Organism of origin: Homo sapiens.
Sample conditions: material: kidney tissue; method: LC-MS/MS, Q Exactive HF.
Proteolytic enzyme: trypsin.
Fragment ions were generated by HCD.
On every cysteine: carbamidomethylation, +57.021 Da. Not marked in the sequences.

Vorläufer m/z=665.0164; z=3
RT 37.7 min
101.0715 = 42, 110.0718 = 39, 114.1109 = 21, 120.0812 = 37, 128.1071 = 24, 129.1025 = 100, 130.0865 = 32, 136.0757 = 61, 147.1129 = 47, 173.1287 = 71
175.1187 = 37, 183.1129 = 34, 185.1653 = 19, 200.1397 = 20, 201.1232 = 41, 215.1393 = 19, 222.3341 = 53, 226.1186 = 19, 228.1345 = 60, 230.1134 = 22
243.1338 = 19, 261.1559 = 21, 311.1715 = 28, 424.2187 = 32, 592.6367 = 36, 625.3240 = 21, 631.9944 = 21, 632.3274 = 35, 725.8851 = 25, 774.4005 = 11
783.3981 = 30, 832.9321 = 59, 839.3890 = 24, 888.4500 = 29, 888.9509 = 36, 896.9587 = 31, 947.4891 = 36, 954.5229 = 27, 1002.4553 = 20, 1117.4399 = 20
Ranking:
- VTQVDGHSSKN(+0.98)DIHTLLK | 0.90
Calculated mass: 1992.0276 Da | Taxon: Homo sapiens | Order not shown by the fragments: G6-K10, N11-L17
Interpreted peaks:
imm(Q)	101.07
imm(H)	110.07
y1-H2O	129.10
y1-NH3	130.09
y1	147.11
a2	173.13
b2-H2O	183.11
b2	201.12
b3-H2O	311.17
y17^3+	631.99
y17^3+ 13C	632.33
y13^2+	725.89
y14-H2O^2+	774.40
y14^2+	783.40
y15^2+	832.93
y16-NH3^2+	888.45
y16-NH3^2+ 13C	888.95
y16^2+	896.96
y17^2+	947.49
y8	954.52